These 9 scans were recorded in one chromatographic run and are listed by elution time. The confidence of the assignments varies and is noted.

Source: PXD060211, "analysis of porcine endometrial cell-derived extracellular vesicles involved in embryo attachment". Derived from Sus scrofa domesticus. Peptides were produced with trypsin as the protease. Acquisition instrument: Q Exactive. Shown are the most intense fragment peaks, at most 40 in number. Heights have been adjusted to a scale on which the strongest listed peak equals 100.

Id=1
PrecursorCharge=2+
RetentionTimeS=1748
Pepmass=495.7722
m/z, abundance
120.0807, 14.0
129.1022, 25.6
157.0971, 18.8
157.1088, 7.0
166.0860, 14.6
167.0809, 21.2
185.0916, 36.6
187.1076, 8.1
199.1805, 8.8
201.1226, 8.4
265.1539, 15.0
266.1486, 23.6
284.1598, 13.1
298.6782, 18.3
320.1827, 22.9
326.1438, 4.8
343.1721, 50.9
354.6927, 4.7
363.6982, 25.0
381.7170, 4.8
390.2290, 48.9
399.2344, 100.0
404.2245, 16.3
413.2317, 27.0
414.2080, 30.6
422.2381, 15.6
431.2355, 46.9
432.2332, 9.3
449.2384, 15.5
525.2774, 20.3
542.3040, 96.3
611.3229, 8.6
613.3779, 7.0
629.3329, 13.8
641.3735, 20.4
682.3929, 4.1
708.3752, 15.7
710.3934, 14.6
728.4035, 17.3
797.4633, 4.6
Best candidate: RADAKPSVF
P(correct): 99%
Precursor error: +0.4 ppm
Precursor neutral mass: 989.530 Da
Peak annotations:
- imm(F), 120.0807
- internal-PS-CO, 157.0971
- y1, 166.0860
- internal-PS-H2O, 167.0809
- internal-PS, 185.0916
- internal-SV, 187.1076
- y2, 265.1539
- internal-PSV-H2O, 266.1486
- internal-PSV, 284.1598
- b6 2+, 320.1827
- b3-NH3, 326.1438
- b3, 343.1721
- b7-H2O 2+, 354.6927
- b7 2+, 363.6982
- b8-H2O 2+, 404.2245
- b8 2+, 413.2317
- b4, 414.2080
- y4, 449.2384
- b5-NH3, 525.2774
- b5, 542.3040
- b7-H2O, 708.3752

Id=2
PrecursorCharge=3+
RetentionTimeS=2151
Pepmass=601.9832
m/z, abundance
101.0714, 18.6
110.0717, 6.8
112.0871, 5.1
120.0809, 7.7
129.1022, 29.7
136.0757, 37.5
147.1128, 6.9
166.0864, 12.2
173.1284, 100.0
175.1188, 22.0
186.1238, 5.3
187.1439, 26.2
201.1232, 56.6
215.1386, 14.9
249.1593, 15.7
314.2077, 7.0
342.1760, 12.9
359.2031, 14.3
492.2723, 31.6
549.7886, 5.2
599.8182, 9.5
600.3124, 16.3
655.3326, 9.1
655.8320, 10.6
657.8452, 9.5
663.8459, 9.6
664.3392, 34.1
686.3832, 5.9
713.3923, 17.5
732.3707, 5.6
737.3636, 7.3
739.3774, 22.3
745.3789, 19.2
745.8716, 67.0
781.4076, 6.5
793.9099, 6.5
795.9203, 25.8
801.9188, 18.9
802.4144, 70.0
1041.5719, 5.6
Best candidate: TVIYQTN(deam)NRPTGVPSR
P(correct): 95%
Precursor error: +0.1 ppm
Precursor neutral mass: 1802.928 Da
Peak annotations:
- imm(Q), 101.0714
- imm(R-NH3), 112.0871
- imm(Y), 136.0757
- a2, 173.1284
- y1, 175.1188
- b2, 201.1232
- b3, 314.2077
- y3-NH3, 342.1760
- y3, 359.2031
- y9 2+, 492.2723
- y10 2+, 549.7886
- y11 2+, 600.3124
- y12-H2O 2+, 655.3326
- y12-NH3 2+, 655.8320
- y12 2+, 664.3392
- y7, 713.3923
- y13-NH3 2+, 737.3636
- y13 2+, 745.8716
- y14 2+, 802.4144

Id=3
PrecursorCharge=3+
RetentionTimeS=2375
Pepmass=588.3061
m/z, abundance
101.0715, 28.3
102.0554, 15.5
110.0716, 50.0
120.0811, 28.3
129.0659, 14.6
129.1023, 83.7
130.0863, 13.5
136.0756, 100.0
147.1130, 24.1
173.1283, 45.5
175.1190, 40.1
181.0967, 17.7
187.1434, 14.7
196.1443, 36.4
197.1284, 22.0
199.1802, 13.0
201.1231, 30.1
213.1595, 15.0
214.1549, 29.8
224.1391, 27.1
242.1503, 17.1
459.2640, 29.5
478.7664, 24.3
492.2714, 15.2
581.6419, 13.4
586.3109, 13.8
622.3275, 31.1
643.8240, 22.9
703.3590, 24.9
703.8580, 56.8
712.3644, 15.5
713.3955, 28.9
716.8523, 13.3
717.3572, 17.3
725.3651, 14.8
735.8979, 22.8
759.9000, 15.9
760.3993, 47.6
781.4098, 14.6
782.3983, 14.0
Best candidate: TVIYS(fo)TNSRPTGVPSR
P(correct): 40%
Precursor neutral mass: 1761.896 Da
Peak annotations:
- imm(Y), 136.0756
- a2, 173.1283
- y1, 175.1190
- b2, 201.1231
- b4-H2O, 459.2640
- y9 2+, 478.7664
- y11 2+, 586.3109
- y12 2+, 643.8240
- y7, 713.3955
- y13-NH3 2+, 716.8523
- y13-NH3 2+ M+1, 717.3572
- y13 2+, 725.3651

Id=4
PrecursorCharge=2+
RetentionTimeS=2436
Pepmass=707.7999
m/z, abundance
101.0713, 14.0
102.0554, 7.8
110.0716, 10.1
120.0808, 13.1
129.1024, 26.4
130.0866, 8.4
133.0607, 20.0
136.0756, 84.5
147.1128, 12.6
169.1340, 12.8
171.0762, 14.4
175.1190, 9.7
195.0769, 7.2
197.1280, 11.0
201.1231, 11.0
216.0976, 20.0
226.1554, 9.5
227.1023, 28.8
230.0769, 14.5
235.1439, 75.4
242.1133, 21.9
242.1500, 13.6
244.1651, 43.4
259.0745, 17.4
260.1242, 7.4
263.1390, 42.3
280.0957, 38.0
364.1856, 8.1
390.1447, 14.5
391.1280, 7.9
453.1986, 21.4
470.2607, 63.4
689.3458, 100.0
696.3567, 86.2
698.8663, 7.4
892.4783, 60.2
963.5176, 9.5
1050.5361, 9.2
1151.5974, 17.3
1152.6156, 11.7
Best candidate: DNSQNTAYLQM(ox)N
P(correct): 60%
Precursor neutral mass: 1413.585 Da
Peak annotations:
- imm(Q), 101.0713
- y1, 133.0607
- imm(Y), 136.0756
- y2-CH4SO, 216.0976
- b2, 230.0769
- y2, 280.0957
- y3-H2O, 390.1447
- y3-NH3, 391.1280

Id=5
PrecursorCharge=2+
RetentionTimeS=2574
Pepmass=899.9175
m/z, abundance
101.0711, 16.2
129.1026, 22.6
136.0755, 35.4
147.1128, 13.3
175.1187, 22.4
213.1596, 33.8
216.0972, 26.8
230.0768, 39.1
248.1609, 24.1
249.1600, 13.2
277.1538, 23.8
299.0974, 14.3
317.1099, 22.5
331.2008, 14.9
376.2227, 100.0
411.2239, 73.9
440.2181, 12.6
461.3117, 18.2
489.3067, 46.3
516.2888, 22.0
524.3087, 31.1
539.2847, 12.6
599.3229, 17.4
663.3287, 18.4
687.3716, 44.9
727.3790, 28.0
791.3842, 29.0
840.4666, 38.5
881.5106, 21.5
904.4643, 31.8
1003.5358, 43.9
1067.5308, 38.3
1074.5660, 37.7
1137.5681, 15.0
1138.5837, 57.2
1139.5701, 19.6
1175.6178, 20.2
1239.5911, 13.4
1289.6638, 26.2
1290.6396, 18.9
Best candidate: DNSQNTAYLQM(ox)NNLR at M+1
P(correct): 98%
Precursor neutral mass: 1797.820 Da (M+1 peak)
Peak annotations:
- imm(Q), 101.0711
- imm(Y), 136.0755
- y1, 175.1187
- b2, 230.0768
- b3-H2O, 299.0974
- b3, 317.1099
- y4, 516.2888
- y5-CH4SO, 599.3229
- y5, 663.3287
- y6, 791.3842
- y7-CH4SO, 840.4666
- y7, 904.4643
- y8-CH4SO, 1003.5358
- y8, 1067.5308
- y9-CH4SO, 1074.5660
- y10-CH4SO, 1175.6178
- y11-CH4SO, 1289.6638

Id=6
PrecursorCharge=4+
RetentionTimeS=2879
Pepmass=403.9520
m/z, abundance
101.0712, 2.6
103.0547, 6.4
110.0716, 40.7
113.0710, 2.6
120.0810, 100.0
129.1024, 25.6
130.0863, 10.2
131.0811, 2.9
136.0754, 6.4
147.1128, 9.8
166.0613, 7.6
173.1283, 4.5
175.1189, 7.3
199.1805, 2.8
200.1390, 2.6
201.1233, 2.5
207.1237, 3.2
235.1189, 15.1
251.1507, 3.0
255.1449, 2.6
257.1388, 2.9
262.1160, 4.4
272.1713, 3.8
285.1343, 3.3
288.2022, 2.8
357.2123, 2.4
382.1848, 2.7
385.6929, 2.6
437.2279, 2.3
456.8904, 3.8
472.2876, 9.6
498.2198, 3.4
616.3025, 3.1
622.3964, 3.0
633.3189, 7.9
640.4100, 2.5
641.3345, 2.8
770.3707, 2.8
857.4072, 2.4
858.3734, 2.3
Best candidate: FPHFNLSHGSDQVK
P(correct): 90%
Precursor error: -0.3 ppm
Precursor neutral mass: 1611.779 Da
Peak annotations:
- imm(Q), 101.0712
- imm(H), 110.0716
- imm(F), 120.0810
- y1-H2O, 129.1024
- y1-NH3, 130.0863
- y1, 147.1128
- internal-LS-CO, 173.1283
- internal-LS, 201.1233
- internal-PH-CO, 207.1237
- internal-PH, 235.1189
- internal-HF-CO, 257.1388
- internal-FN, 262.1160
- internal-HF, 285.1343
- y3-NH3, 357.2123
- b3, 382.1848
- y7 2+, 385.6929
- y12 3+, 456.8904
- y11 2+, 616.3025
- y6, 633.3189
- y7, 770.3707
- y8, 857.4072

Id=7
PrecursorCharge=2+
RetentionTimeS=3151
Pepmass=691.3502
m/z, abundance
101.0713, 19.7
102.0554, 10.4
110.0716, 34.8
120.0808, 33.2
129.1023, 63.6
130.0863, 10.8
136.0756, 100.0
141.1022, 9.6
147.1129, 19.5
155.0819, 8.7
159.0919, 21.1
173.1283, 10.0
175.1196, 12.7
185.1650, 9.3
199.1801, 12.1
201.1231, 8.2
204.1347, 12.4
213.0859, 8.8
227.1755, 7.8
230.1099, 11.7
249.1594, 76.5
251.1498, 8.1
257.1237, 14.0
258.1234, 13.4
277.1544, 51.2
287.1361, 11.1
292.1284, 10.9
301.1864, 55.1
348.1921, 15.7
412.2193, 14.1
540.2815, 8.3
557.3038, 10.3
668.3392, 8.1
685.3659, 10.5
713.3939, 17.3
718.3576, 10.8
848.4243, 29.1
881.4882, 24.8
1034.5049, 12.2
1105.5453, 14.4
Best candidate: YLAWYQQQPGK
P(correct): 99%
Precursor error: +2.3 ppm
Precursor neutral mass: 1380.686 Da
Peak annotations:
- imm(Q), 101.0713
- y1-H2O, 129.1023
- y1-NH3, 130.0863
- imm(Y), 136.0756
- y1, 147.1129
- internal-PG, 155.0819
- imm(W), 159.0919
- y2, 204.1347
- a2, 249.1594
- internal-QQ, 257.1237
- internal-AW, 258.1234
- b2, 277.1544
- internal-YQ, 292.1284
- y3, 301.1864
- b3, 348.1921
- y4-NH3, 412.2193
- y5-NH3, 540.2815
- y5, 557.3038
- y6-NH3, 668.3392
- y6, 685.3659
- y7, 848.4243
- y8, 1034.5049
- y9, 1105.5453

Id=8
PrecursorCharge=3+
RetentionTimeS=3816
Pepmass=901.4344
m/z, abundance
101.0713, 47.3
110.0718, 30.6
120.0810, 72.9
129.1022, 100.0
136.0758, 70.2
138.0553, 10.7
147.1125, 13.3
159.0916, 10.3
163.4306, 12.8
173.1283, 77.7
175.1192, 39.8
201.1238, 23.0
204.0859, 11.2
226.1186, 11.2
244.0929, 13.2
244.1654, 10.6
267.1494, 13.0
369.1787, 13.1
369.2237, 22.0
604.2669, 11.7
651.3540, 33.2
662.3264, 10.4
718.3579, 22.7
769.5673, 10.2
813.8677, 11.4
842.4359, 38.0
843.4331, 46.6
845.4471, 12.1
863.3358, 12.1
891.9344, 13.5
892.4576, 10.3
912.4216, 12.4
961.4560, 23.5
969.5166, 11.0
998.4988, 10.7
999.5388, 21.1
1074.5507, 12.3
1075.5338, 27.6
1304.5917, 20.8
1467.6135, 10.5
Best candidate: SIQDGTIVLM(ox)GTYDDGATKLNDEAR at M+3
P(correct): 80%
Competing matches: SIQ(deam)DGTIVLM(ox)GTYDDGATKLNDEAR at M+2, 5%
The 1 Da shift has two readings: isotope or deamidation.
Precursor neutral mass: 2701.281 Da (M+3 peak)
Peak annotations for the first candidate:
- imm(Q), 101.0713
- imm(Y), 136.0758
- a2, 173.1283
- y1, 175.1192
- b2, 201.1238
- internal-DGA, 244.0929
- y5, 604.2669
- y7, 845.4471
- b10, 1074.5507

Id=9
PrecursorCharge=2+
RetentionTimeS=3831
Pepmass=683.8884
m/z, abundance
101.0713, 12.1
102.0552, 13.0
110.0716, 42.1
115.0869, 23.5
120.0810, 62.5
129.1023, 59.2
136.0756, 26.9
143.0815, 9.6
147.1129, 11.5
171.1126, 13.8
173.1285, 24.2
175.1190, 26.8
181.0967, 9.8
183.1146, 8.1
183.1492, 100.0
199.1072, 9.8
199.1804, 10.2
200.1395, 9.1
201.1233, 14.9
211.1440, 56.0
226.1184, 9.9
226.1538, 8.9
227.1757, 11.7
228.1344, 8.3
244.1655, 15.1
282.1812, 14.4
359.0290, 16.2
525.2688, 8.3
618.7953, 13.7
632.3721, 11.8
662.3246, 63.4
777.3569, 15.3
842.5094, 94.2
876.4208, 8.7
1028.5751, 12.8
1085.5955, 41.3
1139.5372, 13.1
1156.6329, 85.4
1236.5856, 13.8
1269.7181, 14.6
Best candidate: PLAGGEPISLGSLR
P(correct): 99%
Precursor error: +0.5 ppm
Precursor neutral mass: 1365.762 Da
Peak annotations:
- imm(E), 102.0552
- internal-LG, 171.1126
- internal-IS-CO, 173.1285
- y1, 175.1190
- internal-IS-H2O, 183.1146
- a2, 183.1492
- internal-IS, 201.1233
- b2, 211.1440
- b3, 282.1812
- b6, 525.2688
- y6, 632.3721
- y8, 842.5094
- y10, 1028.5751
- y11, 1085.5955
- y12, 1156.6329
- y13, 1269.7181